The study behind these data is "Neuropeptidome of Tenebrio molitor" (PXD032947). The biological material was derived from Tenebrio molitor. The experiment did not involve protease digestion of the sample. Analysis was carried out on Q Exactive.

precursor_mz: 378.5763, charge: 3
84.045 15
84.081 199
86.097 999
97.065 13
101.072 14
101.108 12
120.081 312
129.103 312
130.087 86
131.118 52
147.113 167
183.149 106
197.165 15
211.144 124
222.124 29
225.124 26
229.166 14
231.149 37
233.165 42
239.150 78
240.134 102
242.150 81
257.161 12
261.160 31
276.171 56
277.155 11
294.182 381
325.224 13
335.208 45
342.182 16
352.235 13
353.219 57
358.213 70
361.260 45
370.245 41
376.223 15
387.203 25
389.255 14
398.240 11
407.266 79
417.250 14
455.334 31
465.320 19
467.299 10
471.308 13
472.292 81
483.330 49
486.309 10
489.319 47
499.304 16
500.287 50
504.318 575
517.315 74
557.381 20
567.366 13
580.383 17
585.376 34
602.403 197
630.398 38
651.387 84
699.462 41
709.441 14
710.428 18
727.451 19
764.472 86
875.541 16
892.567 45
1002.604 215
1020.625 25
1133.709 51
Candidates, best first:
1) IQKLFPIFK (99%)
Elemental formula: C58H92N12O11; Theoretical neutral mass: 1132.7009 Da; Mass error: +5.5 ppm; Cleavages seen: 8 of 8; Measured neutral mass: 1132.707 Da
Peak identities: 147.113 y1; 294.182 y2; 407.266 y3; 504.318 y4; 651.387 y5; 764.472 y6; 892.567 y7; 1020.625 y8; 242.150 b2; 370.245 b3; 483.330 b4; 630.398 b5; 727.451 b6; 129.103 y1-H2O; 130.087 y1-NH3; 276.171 y2-H2O; 277.155 y2-NH3; 389.255 y3-H2O; 486.309 y4-H2O; 875.541 y7-NH3; 225.124 b2-NH3; 352.235 b3-H2O; 353.219 b3-NH3; 465.320 b4-H2O; 233.165 b4-H2O²⁺; 709.441 b6-H2O; 710.428 b6-NH3; 455.334 a4; 602.403 a5; 1133.709 prec; 183.149 int PI-CO; 211.144 int PI; 229.166 int QK-CO; 257.161 int QK; 261.160 int LF; 358.213 int LFP; 517.315 int QKLF; 84.045 imm(Q-NH3); 84.081 imm(K-NH3); 86.097 imm(L/I); 101.072 imm(Q); 101.108 imm(K); 120.081 imm(F)